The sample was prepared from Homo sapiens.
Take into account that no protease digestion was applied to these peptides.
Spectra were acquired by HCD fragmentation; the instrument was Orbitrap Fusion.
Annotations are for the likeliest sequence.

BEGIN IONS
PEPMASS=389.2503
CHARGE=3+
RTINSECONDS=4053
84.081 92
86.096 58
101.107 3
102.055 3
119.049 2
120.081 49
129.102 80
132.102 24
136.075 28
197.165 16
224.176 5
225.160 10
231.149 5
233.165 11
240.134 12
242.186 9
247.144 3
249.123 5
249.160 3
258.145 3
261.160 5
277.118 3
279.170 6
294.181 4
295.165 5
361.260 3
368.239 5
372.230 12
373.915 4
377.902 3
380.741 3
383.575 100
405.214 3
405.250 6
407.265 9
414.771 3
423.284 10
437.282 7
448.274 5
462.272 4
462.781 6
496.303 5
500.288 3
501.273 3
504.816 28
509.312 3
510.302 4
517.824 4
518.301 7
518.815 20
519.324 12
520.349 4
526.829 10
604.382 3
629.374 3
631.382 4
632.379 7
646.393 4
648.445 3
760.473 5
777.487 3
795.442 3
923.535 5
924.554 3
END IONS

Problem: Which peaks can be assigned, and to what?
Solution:
132.102,y1 +L
279.170,y2 +F
407.265,y3 +K
520.349,y4 +I
648.445,y5 +K
777.487,y6 +E
924.554,y7 +F
462.781,y7++
519.324,y8++ +L
242.186,b2 +KL
518.301,b4 +FE
646.393,b5 +K
517.824,b8++ +IKF
261.160,y2-H2O
224.176,b2-H2O
225.160,b2-NH3
372.230,b3-NH3
500.288,b4-H2O
501.273,b4-NH3
509.312,b8-NH3++
101.107,a1
361.260,a3
383.575,precursor-NH3+++
240.134,internal EK-H2O
249.123,internal FE-CO
258.145,internal EK
277.118,internal FE
405.214,internal FEK
84.081,Imm-K-NH3
86.096,Imm-L/I
102.055,Imm-E
120.081,Imm-F

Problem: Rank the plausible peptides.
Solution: KLFEKIKFL
Certainty: 99%

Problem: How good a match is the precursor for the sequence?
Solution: Expected m/z 389.2496; deviation +1.7 ppm.

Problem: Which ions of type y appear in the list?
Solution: y1, y2, y3, y4, y5, y6, y7 and y8.